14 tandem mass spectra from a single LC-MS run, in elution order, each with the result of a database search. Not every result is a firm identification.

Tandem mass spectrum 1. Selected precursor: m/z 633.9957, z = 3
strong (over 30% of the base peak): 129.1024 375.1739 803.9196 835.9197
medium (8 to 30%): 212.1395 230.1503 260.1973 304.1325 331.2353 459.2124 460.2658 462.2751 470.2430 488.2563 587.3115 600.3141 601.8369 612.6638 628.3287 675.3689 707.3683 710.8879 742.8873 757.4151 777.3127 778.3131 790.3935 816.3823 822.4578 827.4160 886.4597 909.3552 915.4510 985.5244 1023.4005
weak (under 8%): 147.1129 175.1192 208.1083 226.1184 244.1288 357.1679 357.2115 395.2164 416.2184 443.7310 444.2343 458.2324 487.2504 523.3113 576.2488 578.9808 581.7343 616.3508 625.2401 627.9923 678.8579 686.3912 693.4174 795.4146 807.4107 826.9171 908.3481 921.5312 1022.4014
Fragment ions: y1 +R at 175.12, y3 +HM[Oxidation] at 459.21, y4 +K at 587.31, y6 +AV at 757.42, y7 +E at 886.46, y7++ at 443.73, y8 +V at 985.52, y11++ +GNV at 628.33, y12++ +T at 678.86, y13++ +G at 707.37, y14++ +A at 742.89, y15++ +E at 807.41, y16++ +G at 835.92, y17+++ +K at 600.31, b2 +TK at 230.15, b4 +GE at 416.22, b5 +A at 487.25, b5++ at 244.13, b9 at 816.38, b10 +V at 915.45, b10++ at 458.23, y3-CH4SO at 395.22, y4-CH4SO at 523.31, y6-CH4SO at 693.42, y7-CH4SO at 822.46, y8-CH4SO at 921.53, y13-CH4SO++ at 675.37, y14-CH4SO++ at 710.89, y16-CH4SO++ at 803.92, y16-H2O++ at 826.92, y16-NH3++ at 827.42, b2-H2O at 212.14, precursor-CH4SO+++ at 612.66, precursor-H2O+++ at 627.99, y7++ 13C at 444.23
Peptide candidates:
- TKGEAGTGNVVEAVKHM[Oxidation]R, 0.99

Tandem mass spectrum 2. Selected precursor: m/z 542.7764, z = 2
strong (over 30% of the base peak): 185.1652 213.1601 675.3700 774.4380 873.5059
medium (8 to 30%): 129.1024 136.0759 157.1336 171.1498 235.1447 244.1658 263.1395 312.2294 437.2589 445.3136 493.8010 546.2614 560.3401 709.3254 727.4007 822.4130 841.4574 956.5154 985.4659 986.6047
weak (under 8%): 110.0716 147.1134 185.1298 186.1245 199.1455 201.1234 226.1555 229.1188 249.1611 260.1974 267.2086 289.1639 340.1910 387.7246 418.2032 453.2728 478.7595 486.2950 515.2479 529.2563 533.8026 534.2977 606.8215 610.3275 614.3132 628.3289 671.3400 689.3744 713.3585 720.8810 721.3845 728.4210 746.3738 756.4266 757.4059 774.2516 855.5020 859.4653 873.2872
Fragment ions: y2 +NR at 289.16, y3 +E at 418.20, y4 +Q at 546.26, y5 +Y at 709.33, y6 +I at 822.41, y7 +Y at 985.47, b2 +VY at 263.14, a2 at 235.14, Imm-Y at 136.08
Peptide candidates:
- VYIYQENR, 0.99
Likely co-fragmented peptide: VLVVDDGKLK (2+), giving y1 at 147.11, b2 at 213.16, y2 at 260.20, b3 at 312.23, y4 at 445.31, y5 at 560.34, y6 at 675.37, y7 at 774.44, y8 at 873.51

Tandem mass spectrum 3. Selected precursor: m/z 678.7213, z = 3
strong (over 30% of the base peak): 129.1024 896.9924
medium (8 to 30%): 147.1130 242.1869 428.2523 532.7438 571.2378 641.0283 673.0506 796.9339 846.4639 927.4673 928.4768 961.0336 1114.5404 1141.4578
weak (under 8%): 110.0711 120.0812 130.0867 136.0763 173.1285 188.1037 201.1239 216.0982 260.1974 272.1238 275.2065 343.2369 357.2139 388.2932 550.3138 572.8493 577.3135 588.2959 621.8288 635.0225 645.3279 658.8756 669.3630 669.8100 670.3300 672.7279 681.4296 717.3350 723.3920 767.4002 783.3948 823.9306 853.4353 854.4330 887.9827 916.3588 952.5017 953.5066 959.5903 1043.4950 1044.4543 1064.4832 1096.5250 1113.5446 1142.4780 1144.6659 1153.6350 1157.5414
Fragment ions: y1 +K at 147.11, y2 +K at 275.21, y3 +I at 388.29, y8 at 959.59, y10++ +GK at 572.85, y12++ +GD at 658.88, y13++ +E at 723.39, y14++ +F at 796.93, y15++ +V at 846.46, y16++ +T at 896.99, y17++ +K at 961.03, y17+++ at 641.03, b2 +IK at 242.19, b3 +T at 343.24, b14++ at 767.40, b15++ +I at 823.93, y1-H2O at 129.10, y1-NH3 at 130.09, y16-H2O++ at 887.98, precursor-H2O+++ at 672.73, precursor-NH3+++ at 673.05, Imm-F at 120.08
Peptide candidates:
- IKTVFEGDGKSEEIIIKK, 0.99
Likely co-fragmented peptide: LKADPLEGAPMGR (2+), giving b4 at 428.25, y6 at 588.30, y7 at 717.34, y9 at 927.47, y11 at 1113.54

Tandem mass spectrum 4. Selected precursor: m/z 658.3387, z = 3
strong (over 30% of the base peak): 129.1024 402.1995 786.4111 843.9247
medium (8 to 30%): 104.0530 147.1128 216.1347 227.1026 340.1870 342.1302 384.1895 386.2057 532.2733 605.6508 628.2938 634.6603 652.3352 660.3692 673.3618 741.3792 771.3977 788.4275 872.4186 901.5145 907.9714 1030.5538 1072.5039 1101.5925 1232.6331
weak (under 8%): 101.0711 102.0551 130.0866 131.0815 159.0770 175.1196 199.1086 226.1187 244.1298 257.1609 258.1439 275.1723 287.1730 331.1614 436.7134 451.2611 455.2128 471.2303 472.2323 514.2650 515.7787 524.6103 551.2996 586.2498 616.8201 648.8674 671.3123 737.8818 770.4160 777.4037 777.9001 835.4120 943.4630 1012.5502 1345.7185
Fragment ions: y1 +K at 147.11, y2 +Q at 275.17, y4 +EQ at 532.27, y5 +K at 660.37, y6 +Q at 788.43, y7 +L at 901.51, y7++ at 451.26, y8 +E at 1030.55, y8++ at 515.78, y9 +A at 1101.59, y9++ at 551.30, y10 +M at 1232.63, y10++ at 616.82, y11 +L at 1345.72, y11++ at 673.36, y12++ +E at 737.88, y13++ +P at 786.41, y14++ +D at 843.92, y15++ +K at 907.97, y15+++ at 605.65, y16+++ +S at 634.66, b2 +AS at 159.08, b3 +K at 287.17, b4 +D at 402.20, b6 +PE at 628.29, b7 +L at 741.38, b8 +M at 872.42, b8++ at 436.71, b9 +A at 943.46, b9++ at 472.23, b10 +E at 1072.50, y1-H2O at 129.10, y1-NH3 at 130.09, y2-H2O at 257.16, y2-NH3 at 258.14, y3-NH3 at 386.21, y4-H2O at 514.27, y6-H2O at 770.42, y6-NH3 at 771.40, y8-H2O at 1012.55, y13-H2O++ at 777.40, y13-NH3++ at 777.90, y14-NH3++ at 835.41, b4-H2O at 384.19, a2 at 131.08, precursor-H2O+++ at 652.34, int PE-CO at 199.11, int SK at 216.13, int PE at 227.10, int KD at 244.13, int SKD at 331.16, int PEL at 340.19, int DPE at 342.13, int DPEL at 455.21, int PELM at 471.23, int PELMAE at 671.31, Imm-Q at 101.07, Imm-E at 102.06, Imm-M at 104.05
Peptide candidates:
- ASKDPELMAELQKEQQK, 0.99

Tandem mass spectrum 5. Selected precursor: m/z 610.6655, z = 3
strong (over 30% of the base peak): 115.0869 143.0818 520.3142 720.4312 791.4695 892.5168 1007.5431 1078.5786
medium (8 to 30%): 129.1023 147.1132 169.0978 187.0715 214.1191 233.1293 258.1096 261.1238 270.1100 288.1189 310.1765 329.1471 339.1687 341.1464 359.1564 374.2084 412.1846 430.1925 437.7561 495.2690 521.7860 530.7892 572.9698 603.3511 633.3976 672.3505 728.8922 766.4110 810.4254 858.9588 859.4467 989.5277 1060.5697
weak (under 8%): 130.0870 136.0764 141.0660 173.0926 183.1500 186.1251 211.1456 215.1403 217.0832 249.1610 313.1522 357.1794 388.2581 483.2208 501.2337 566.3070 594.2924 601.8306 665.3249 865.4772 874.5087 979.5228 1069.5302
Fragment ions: y1 +K at 147.11, y3 +IQ at 388.26, y9++ at 521.79, y12++ +SVD at 672.35, y13++ +I at 728.89, y14++ +Y at 810.43, y15++ +P at 858.96, y15+++ at 572.97, b2 +IP at 211.15, b3 +Y at 374.21, y1-H2O at 129.10, y1-NH3 at 130.09, a2 at 183.15, Imm-Y at 136.08
Peptide candidates:
- IPYISVDQRPTGDIQK, 0.90
Likely co-fragmented peptide: AAADTASLPLYK (2+), giving b2 at 143.08, b3 at 214.12, y2 at 310.18, b4 at 329.15, b5 at 430.19, b6 at 501.23, y4 at 520.31, y5 at 633.40, y6 at 720.43, y7 at 791.47, y8 at 892.52, y9 at 1007.54, y10 at 1078.58

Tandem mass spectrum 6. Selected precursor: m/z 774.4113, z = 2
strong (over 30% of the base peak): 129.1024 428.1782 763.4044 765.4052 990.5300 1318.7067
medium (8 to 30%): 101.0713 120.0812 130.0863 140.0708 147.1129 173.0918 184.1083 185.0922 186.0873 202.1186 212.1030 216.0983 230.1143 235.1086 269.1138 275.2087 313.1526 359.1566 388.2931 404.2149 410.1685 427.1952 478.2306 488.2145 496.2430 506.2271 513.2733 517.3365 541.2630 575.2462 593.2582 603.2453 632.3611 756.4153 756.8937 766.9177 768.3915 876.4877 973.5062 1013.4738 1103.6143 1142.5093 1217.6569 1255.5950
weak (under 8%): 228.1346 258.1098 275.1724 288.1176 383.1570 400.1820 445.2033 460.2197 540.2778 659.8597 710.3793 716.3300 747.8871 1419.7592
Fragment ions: y1 +K at 147.11, y2 +K at 275.21, y3 +I at 388.29, y4 +E at 517.34, y5 +D at 632.36, y6 +M at 763.40, y7 +L at 876.49, y8 +N at 990.53, y9 +I at 1103.61, y10 +N at 1217.66, y11 +T at 1318.71, y11++ at 659.86, y12 +T at 1419.76, y12++ at 710.38, b2 +QT at 230.11, b4 +TN at 445.20, y1-H2O at 129.10, y1-NH3 at 130.09, y8-NH3 at 973.51, b2-H2O at 212.10, b3-H2O at 313.15, b4-H2O at 427.20, b4-NH3 at 428.18, b5-H2O at 540.28, b5-NH3 at 541.26, b7-NH3 at 768.39, b9-H2O at 1013.47, b10-H2O at 1142.51, b11-H2O at 1255.60, a1 at 101.07, a2 at 202.12, precursor-H2O++ at 765.41, int TN at 216.10, int NI at 228.13
Peptide candidates:
- QTTNINLMDEIKK, 0.99

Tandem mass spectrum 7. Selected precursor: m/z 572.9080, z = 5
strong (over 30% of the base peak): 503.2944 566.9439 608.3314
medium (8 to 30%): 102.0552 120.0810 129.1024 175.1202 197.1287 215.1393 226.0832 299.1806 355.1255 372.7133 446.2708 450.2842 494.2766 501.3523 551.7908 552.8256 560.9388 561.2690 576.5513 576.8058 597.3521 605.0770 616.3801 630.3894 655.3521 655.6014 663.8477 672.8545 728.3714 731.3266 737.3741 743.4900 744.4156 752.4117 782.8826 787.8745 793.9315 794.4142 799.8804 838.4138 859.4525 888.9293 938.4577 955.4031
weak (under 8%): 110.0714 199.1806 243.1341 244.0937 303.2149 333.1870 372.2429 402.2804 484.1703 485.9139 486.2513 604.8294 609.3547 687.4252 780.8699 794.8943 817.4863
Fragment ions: y1 +R at 175.12, y2 +K at 303.21, y3 +V at 402.28, y4 +V at 501.35, y5 +E at 630.39, y6 +I at 743.49, y6++ at 372.24, b2 +EI at 243.13, b7-H2O at 859.45, a1 at 102.06, a2 at 215.14
Peptide candidates:
- EITTIYRNDGVAMRADPDVIEVVKR, 0.90

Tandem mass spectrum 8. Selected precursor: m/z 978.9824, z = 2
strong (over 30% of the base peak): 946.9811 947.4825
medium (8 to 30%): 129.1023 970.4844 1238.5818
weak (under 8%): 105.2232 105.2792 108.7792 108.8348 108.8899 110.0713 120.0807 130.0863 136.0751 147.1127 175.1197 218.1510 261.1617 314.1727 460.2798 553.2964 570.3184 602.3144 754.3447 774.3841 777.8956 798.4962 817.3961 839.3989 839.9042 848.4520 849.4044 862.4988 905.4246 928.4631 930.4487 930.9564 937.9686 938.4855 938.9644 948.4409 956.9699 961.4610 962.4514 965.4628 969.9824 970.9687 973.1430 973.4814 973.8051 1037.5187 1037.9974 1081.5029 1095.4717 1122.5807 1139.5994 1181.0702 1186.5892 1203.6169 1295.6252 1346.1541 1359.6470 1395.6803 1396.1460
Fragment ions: y1 +R at 175.12, y7 at 862.50, y10 +PED at 1203.62, y10++ at 602.31, b2 +FL at 261.16, b6 at 754.34, b9 +PED at 1095.47, y7-CH4SO at 798.50, y10-NH3 at 1186.59, y10-CH4SO++ at 570.32, y14-H2O++ at 839.90, precursor-CH4SO++ at 946.98, precursor-H2O++ at 969.98, Imm-F at 120.08, Imm-Y at 136.08, precursor-CH4SO++ 13C at 947.48, precursor-H2O++ 13C at 970.48
Peptide candidates:
- FLSNYEPEDIM[Oxidation]AVTRR, 0.90

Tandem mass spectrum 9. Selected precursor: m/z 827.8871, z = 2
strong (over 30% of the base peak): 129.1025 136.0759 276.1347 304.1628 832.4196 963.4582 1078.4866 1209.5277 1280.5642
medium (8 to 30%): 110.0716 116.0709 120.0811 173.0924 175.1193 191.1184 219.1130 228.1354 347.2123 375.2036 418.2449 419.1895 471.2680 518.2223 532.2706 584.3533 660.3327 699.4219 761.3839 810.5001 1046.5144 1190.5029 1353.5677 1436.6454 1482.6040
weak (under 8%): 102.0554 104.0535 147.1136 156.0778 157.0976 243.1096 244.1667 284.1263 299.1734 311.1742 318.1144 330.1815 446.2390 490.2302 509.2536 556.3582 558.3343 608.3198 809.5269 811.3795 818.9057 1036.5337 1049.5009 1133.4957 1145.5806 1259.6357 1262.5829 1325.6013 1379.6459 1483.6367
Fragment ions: y1 +R at 175.12, y2 +E at 304.16, y3 +D at 419.19, y4 +I at 532.27, y5 +Q at 660.33, y6 +T at 761.38, y7 +A at 832.42, y8 +M at 963.46, y9 +D at 1078.49, y10 +M at 1209.53, y11 +A at 1280.56, y13 +GV at 1436.65, b2 +AF at 219.11, b3 +G at 276.13, b4 +V at 375.20, b5 +A at 446.24, a2 at 191.12, a5 at 418.24, int GV-CO at 129.10, int GV at 157.10, int AT at 173.09, int GVA at 228.14, int AMD at 318.11, Imm-E at 102.06, Imm-M at 104.05, Imm-F at 120.08
Peptide candidates:
- AFGVAMDMATQIDER, 0.50
- AFGVAMDMATQLDER, 0.50
Mass alone cannot separate the I and L versions.

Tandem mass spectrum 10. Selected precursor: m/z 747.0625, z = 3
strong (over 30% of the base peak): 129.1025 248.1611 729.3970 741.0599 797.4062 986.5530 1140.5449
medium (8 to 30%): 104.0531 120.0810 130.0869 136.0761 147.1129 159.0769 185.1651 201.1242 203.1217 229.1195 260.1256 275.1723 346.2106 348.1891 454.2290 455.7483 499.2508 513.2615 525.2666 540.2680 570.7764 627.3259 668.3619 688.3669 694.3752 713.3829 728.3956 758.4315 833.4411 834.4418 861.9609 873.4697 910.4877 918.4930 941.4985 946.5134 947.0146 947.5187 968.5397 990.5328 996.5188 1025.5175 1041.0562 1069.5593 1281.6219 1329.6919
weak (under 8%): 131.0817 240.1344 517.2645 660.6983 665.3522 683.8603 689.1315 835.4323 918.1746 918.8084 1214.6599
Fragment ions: y1 +K at 147.11, y2 +T at 248.16, y4 +YE at 540.27, y5 +K at 668.36, y6 +E at 797.41, y7 +I at 910.49, y7++ at 455.75, y8 +D at 1025.52, y8++ at 513.26, y9 +D at 1140.54, y9++ at 570.78, y11++ +LI at 683.86, y14++ +KLD at 861.96, y16++ +GI at 947.01, y17++ +S at 990.53, y18++ +T at 1041.06, y18+++ at 694.38, y19++ +G at 1069.56, b2 +TG at 159.08, b3 +T at 260.13, b6 +SGI at 517.26, b9 +KLD at 873.47, b10 +L at 986.55, b12 +ID at 1214.66, b13 +D at 1329.69, b13++ at 665.35, b18++ at 996.52, y1-H2O at 129.10, y1-NH3 at 130.09, b6-H2O at 499.25, b10-H2O at 968.54, b14-NH3++ at 713.38, a2 at 131.08, precursor-H2O+++ at 741.06, int LD-CO at 201.12, int LD at 229.12, Imm-Y at 136.08, y16++ 13C at 947.52
Peptide candidates:
- TGTSGIKLDLIDDIEKYETK, 0.99

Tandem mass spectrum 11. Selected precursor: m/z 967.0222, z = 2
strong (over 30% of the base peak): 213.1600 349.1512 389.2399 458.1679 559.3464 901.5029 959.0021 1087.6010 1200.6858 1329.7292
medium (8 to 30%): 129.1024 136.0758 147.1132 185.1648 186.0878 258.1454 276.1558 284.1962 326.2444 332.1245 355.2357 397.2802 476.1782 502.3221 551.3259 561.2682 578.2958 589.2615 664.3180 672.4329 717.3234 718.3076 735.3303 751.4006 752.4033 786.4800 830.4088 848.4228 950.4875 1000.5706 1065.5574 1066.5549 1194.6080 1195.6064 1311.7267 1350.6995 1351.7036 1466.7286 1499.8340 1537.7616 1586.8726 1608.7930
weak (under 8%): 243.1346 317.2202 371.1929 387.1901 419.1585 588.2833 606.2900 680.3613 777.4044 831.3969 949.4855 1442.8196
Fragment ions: y1 +K at 147.11, y3 +GL at 317.22, y5 +YA at 551.33, y6 +E at 680.36, y7 +A at 751.40, y10 +SNI at 1065.56, y11 +E at 1194.61, y13 +GV at 1350.70, b2 +IV at 213.16, b3 +I at 326.24, b4 +A at 397.28, y1-H2O at 129.10, a2 at 185.16, Imm-Y at 136.08
Peptide candidates:
- IVIAADGVESNIAEYAGLK, 0.99

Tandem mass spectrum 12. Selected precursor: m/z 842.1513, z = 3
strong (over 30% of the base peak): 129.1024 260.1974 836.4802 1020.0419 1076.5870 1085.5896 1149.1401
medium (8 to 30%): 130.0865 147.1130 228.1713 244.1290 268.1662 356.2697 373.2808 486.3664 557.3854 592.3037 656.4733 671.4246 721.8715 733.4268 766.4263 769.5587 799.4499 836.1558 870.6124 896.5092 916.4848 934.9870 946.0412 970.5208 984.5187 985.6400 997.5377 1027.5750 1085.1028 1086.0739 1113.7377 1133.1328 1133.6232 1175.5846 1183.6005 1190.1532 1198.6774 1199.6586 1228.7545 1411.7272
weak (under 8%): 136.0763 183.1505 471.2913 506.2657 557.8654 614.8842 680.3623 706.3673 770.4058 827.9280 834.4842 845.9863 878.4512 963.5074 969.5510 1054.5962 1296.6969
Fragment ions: y1 +K at 147.11, y2 +L at 260.20, y3 +I at 373.28, y4 +L at 486.37, y6 +VA at 656.47, y7 +L at 769.56, y8 +T at 870.61, y9 +D at 985.64, y10 +K at 1113.74, y11 +D at 1228.75, y11++ at 614.88, y12++ +I at 671.42, y15++ +YGE at 845.99, y16++ +T at 896.51, y17++ +V at 946.04, y18++ +Y at 1027.58, y19++ +D at 1085.10, y20++ +K at 1149.14, y20+++ at 766.43, y21++ +V at 1198.68, y21+++ at 799.45, b2 +KV at 228.17, b3 +K at 356.27, b4 +D at 471.29, b6 +YV at 733.43, b7 +T at 834.48, b8 +Y at 997.54, b10 +GE at 1183.60, b10++ at 592.30, b11 +I at 1296.70, b12 +D at 1411.73, b12++ at 706.37, b13++ +K at 770.41, b14++ +D at 827.93, b15++ +T at 878.45, b16++ +L at 934.99, b17++ +V at 984.52, b18++ +A at 1020.04, b19++ +L at 1076.59, b20++ +I at 1133.13, y1-H2O at 129.10, y1-NH3 at 130.09, y21-NH3++ at 1190.15, precursor-H2O+++ at 836.16, precursor-NH3+++ at 836.48, int KD at 244.13, int VKDY at 506.27, Imm-Y at 136.08
Peptide candidates:
- KVKDYVTYGEIDKDTLVALILK, 0.99

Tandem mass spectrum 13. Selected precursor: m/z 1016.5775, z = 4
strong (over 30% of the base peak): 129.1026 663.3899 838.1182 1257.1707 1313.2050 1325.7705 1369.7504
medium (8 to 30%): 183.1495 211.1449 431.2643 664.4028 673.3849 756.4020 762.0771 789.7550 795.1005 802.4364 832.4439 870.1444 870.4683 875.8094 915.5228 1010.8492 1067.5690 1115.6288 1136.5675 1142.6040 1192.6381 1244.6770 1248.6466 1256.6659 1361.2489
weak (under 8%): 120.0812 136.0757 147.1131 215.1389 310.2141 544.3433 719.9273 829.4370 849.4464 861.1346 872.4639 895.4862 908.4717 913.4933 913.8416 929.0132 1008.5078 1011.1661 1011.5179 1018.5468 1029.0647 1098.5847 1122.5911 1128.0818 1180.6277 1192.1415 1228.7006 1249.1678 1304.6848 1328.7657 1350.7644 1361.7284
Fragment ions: y1 +K at 147.11, y4 +GLN at 431.26, y5 +L at 544.34, y6 +E at 673.38, y7 +E at 802.44, y8 +I at 915.52, y10 +VT at 1115.63, y11 +L at 1228.70, y12 +P at 1325.77, y12++ at 663.39, y13++ +I at 719.93, b10 at 1244.68, b15++ at 872.46, b16++ +L at 929.01, b20++ at 1142.60, b20+++ at 762.08, b21++ +V at 1192.14, b21+++ at 795.10, b22++ +E at 1256.67, b22+++ at 838.12, b23++ +L at 1313.21, b23+++ at 875.81, b24++ +I at 1369.75, b24+++ at 913.49, y1-H2O at 129.10, y10-NH3 at 1098.58, b23-NH3++ at 1304.68, b24-NH3++ at 1361.25, int IP-CO at 183.15, int IP at 211.14, int TI at 215.14, int PLV at 310.21, Imm-Y at 136.08, b21++ 13C at 1192.64, b22++ 13C at 1257.17
Peptide candidates:
- KIYVIVDRQEGAKENLAQNNVELIPLVTIEELGLNK, 0.90

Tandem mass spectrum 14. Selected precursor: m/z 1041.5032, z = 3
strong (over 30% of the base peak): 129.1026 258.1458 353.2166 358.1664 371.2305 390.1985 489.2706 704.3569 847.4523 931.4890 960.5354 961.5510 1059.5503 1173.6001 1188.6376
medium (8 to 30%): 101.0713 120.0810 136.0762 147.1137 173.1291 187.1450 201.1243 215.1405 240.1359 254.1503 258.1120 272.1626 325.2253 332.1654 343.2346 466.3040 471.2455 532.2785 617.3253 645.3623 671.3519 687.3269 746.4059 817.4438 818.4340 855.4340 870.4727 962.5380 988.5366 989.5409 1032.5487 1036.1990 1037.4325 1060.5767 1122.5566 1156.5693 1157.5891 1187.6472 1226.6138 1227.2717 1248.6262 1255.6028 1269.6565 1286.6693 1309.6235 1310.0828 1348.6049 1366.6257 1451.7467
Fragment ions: y1 +K at 147.11, y3 +NE at 390.20, y4 +V at 489.27, y5 +Q at 617.33, y6 +S at 704.36, y7 +I at 817.44, y8 +N at 931.49, y9 +Q at 1059.55, y10 +N at 1173.60, y11 +I at 1286.67, y20++ at 1157.59, b10 at 1037.43, y1-H2O at 129.10, y2-H2O at 258.15, y6-NH3 at 687.33, y10-NH3 at 1156.57, y11-NH3 at 1269.66, int IIED at 471.25, Imm-Q at 101.07
Peptide candidates:
- GMSSMSVEEVESIIEDIINQNISQVNEK, 0.90
Likely co-fragmented peptide: VGTIITATGYDEFDATKKEEYGYGVYDNVITTLEVER (4+), giving b4 at 371.23, y4 at 532.28, y5 at 645.36, y6 at 746.41, y7 at 847.45, y8 at 960.54, y12 at 1451.75

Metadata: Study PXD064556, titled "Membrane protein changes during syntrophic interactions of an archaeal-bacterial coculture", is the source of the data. The study covers Nitratidesulfovibrio vulgaris str. Hildenborough and Methanococcus maripaludis S2. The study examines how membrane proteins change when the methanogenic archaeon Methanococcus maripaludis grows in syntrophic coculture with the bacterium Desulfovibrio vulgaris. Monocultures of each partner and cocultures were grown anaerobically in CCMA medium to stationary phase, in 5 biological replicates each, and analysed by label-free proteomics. Recorded for this sample: treatment: monoculture; material: whole cells; medium: CCMA medium, anaerobic, 37 °C; time: stationary phase. Protease: trypsin. For these measurements the instrument was Orbitrap Exploris 480 and fragmentation was done by HCD.